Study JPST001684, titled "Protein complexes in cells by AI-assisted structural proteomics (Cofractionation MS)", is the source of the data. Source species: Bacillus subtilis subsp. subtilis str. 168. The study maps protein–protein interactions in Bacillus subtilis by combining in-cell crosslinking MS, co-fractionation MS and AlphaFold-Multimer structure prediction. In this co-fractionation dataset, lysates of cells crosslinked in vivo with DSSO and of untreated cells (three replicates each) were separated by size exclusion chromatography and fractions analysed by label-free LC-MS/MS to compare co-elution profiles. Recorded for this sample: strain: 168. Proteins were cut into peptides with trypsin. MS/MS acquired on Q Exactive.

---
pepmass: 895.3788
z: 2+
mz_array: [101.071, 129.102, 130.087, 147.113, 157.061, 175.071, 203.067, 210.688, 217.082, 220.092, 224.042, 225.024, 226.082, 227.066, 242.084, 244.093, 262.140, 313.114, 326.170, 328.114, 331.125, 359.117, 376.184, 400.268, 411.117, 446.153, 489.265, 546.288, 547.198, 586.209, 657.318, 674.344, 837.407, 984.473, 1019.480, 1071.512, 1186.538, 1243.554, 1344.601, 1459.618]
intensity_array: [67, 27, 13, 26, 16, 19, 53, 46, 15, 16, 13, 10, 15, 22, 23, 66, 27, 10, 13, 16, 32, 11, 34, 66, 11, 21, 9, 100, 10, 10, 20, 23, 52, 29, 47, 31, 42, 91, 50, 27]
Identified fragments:
m/z 147.113: y1 +K
m/z 262.140: y2 +D
m/z 376.184: y3 +N
m/z 489.265: y4 +L
m/z 546.288: y5 +G
m/z 674.344: y6 +Q
m/z 837.407: y7 +Y
m/z 984.473: y8 +F
m/z 1071.512: y9 +S
m/z 1186.538: y10 +N[+0.9840]
m/z 1243.554: y11 +G
m/z 1344.601: y12 +T
m/z 1459.618: y13 +D
m/z 203.067: b2 +SD
m/z 331.125: b3 +Q
m/z 446.153: b4 +D
m/z 547.198: b5 +T
m/z 129.102: y1-H2O
m/z 130.087: y1-NH3
m/z 657.318: y6-NH3
m/z 313.114: b3-H2O
m/z 586.209: b6-H2O
m/z 175.071: a2
m/z 217.082: int. DT
m/z 244.093: int. DQ
m/z 359.117: int. DQD
m/z 101.071: imm Q
ID: SDQDTGN[+0.9840]SFYQGLNDK
Confidence in the match: 99%
Formula: C74H108N20O32
Error: -0.4 ppm
Matched intensity: 74%
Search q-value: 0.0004
Protein: Oligopeptidase PepF (pepF, O31605)
Residues: 148-163
Taxon: Bacillus subtilis
Order not fixed by the main ion series: S1-D2